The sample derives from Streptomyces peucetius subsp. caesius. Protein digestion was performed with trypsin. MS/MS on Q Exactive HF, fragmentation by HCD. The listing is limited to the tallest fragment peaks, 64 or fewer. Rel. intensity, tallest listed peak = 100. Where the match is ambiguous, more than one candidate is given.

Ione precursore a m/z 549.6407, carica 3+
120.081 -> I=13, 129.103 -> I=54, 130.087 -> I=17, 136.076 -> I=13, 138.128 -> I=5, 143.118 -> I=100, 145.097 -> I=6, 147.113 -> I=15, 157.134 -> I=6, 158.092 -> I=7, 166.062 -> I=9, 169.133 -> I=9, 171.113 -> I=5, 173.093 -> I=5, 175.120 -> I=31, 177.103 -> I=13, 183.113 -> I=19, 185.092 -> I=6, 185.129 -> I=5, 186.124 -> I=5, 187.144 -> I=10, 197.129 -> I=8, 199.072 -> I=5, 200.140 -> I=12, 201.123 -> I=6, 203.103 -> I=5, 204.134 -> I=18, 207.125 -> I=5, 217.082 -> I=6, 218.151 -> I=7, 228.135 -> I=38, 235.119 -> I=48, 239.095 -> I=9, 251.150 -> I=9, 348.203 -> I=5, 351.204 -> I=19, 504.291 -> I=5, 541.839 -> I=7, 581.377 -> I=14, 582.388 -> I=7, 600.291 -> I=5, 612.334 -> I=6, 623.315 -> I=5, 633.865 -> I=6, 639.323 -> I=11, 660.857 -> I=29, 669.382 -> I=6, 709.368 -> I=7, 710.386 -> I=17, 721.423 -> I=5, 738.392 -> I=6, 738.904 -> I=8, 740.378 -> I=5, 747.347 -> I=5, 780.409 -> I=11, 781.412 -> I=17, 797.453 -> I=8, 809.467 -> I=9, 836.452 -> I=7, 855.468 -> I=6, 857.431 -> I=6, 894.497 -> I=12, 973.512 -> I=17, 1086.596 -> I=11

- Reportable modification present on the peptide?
  Yes, the following: carbamidomethylation on the N-terminus.

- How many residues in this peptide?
  Residues: 14.

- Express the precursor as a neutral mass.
  The m/z less the proton mass (1.00728), all multiplied by 3, is 1645.900 Da.

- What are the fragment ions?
  120.081	immonium F
129.103	y(1)-H2O
130.087	y(1)-NH3
143.118	a(1)
147.113	y(1)
169.133	int. VP-CO
171.113	b(1)
186.124	y(2)-H2O
197.129	int. VP
200.140	a(2)
204.134	y(2)
207.125	int. PH-CO
228.135	b(2)
235.119	int. PH
251.150	int. HL
348.203	int. PHL
351.204	y(3)
600.291	int. PHLHD
612.334	y(10)++
660.857	y(11)++
710.386	y(12)++
721.423	y(6)
738.904	y(13)++
836.452	y(7)
973.512	y(8)
1086.596	y(9)

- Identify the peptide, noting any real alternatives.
  - (cam)-IGVPHLHDEKIFGK | highly likely

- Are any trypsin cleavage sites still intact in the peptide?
  Total missed: 1 (after K10).

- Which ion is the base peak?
  That peak, m/z 143.118, is a(1): the first residue (I), charge 1+, minus CO.

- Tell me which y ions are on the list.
  y1, y2, y3, y6, y7, y8, y9, y10, y11, y12 and y13.

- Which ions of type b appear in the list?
  b1 and b2.